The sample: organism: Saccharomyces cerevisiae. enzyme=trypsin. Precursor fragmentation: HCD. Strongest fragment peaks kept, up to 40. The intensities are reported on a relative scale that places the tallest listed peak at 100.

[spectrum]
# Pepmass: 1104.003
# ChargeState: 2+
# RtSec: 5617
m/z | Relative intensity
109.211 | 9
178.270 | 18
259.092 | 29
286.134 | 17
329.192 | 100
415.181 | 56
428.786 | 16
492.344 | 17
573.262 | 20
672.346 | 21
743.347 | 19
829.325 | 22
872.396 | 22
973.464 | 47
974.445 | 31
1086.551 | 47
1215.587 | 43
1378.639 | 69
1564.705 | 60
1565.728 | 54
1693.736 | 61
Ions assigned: {"internal EE": 259.09, "y3": 329.19, "b4": 415.18, "y5": 573.26, "y8": 872.40, "y9": 973.46, "y10": 1086.55, "y11": 1215.59, "y12": 1378.64, "y14": 1564.71, "y15": 1693.74}
Call: GVEEVEGEYELTEAVEDGPR (firm)
Matched intensity: 71%
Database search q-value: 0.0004
Order not fixed by the main ion series: G1-E4, G7-E8, E13-V15, E16-D17, G18-R20